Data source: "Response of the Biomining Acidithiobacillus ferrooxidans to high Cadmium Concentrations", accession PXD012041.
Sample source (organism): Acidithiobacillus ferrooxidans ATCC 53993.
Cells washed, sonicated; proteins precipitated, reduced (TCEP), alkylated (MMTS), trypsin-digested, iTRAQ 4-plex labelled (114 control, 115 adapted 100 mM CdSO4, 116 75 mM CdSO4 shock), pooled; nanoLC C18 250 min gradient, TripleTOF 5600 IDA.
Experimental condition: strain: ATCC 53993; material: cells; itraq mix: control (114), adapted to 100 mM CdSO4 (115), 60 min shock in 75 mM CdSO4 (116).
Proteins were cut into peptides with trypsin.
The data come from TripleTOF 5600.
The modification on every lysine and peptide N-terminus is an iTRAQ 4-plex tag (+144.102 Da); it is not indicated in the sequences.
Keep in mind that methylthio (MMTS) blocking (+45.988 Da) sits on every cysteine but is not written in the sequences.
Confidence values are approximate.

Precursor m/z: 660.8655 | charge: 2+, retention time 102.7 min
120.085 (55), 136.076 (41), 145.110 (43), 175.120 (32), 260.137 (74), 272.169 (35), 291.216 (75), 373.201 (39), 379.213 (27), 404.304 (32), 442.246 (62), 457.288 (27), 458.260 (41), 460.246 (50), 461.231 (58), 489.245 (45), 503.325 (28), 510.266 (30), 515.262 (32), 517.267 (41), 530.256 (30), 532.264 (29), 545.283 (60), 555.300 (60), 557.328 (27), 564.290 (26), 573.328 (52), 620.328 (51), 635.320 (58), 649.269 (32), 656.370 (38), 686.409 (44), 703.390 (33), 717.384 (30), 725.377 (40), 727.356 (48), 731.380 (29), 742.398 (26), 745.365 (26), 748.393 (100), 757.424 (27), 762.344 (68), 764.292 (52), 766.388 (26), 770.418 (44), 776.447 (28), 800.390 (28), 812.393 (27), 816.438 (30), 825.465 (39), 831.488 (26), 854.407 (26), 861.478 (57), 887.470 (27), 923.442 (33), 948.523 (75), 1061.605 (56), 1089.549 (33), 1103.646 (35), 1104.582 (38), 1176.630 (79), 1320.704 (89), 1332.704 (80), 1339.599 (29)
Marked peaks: 175.120 [y1]; 260.137 [b1]; 442.246 [b3-H2O]; 460.246 [b3]; 564.290 [y4]; 573.328 [b4]; 635.320 [y5]; 686.409 [b5]; 731.380 [y6-NH3]; 748.393 [y6]; 861.478 [y7]; 948.523 [y8]; 1061.605 [y9]
Top candidate: DLSILAFNQR - almost certain, 99%
Molecular formula: C56[13C]3H97N16[15N]O17
Precursor mass error: -11.7 ppm
Matched intensity: 26%
Protein: Polyphosphate kinase (ppk, B7JBX8)
Position in protein: 26-35
Measured neutral mass: 1319.716 Da
Residues whose order the peaks leave open: F7-Q9